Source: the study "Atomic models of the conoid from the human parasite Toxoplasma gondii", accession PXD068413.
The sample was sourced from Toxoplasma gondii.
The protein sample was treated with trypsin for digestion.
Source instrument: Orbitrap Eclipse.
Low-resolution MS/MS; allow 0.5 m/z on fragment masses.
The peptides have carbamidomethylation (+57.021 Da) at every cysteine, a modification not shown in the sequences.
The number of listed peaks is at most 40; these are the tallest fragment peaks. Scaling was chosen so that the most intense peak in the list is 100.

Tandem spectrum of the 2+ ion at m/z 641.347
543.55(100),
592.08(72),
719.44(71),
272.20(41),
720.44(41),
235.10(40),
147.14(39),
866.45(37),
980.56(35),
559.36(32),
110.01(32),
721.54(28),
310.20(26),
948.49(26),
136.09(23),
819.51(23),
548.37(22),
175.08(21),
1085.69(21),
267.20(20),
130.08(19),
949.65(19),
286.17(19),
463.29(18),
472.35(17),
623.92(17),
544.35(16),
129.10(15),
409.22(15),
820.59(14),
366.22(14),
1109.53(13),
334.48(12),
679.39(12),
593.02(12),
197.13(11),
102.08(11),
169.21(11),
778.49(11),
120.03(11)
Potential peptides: {"VPHEVPVDVYK": "99%"}
Mods: none | Theoretical neutral mass: 1280.6765 Da | Bond coverage: 8 of 10 | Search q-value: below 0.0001 | Protein's organism: Toxoplasma gondii | Neutral mass: 1280.679 Da | Residues the ladder does not order: P6-D8
Ion assignments:
- 110.01: imm. H
- 129.10: y1-H2O
- 130.08: y1-NH3
- 136.09: imm. Y
- 147.14: y1
- 169.21: a2
- 197.13: b2
- 310.20: y2
- 409.22: y3
- 463.29: b4
- 543.55: y9++
- 592.08: y10++
- 720.44: y6
- 819.51: y7
- 820.59: y7 M+1
- 948.49: y8
- 949.65: y8 M+1
- 1085.69: y9